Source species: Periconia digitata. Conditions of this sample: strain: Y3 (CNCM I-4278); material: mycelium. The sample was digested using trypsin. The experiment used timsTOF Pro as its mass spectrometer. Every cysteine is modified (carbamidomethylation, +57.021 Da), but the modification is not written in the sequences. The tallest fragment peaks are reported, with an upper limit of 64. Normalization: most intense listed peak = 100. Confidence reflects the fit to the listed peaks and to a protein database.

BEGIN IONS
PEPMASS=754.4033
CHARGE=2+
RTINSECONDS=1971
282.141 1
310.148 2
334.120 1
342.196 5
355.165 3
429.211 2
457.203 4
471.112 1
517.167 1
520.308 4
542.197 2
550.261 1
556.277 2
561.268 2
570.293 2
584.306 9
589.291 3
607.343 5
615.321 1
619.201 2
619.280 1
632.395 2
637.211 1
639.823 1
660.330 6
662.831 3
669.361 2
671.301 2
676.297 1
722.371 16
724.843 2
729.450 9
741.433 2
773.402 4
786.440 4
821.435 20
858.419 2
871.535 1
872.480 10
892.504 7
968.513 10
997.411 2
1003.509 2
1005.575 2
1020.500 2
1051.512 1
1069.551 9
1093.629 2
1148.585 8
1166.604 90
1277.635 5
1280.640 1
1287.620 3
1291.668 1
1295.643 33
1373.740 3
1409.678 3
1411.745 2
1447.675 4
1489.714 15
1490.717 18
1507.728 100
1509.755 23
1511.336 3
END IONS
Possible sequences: {"VIEPTFVDSPLYK": "very high"}
Modified residues: none; Precursor mass error: -3.3 ppm; Intensity explained: 43%; Protein: Malate dehydrogenase (PDIGIT_LOCUS4248, A0A9W4UA77); Residues: 270-282; Neutral mass: 1506.792 Da; Termini: one end was not made by the enzyme; Order not shown by the fragments: V1-I2, P10-K13
Annotated peaks:
- 342.196: b3
- 520.308: y4
- 607.343: y5
- 639.823: y11-NH3²⁺
- 669.361: b6-H2O
- 722.371: y6
- 786.440: b7
- 821.435: y7
- 968.513: y8
- 1069.551: y9
- 1148.585: y10-H2O
- 1166.604: y10
- 1277.635: y11-H2O
- 1295.643: y11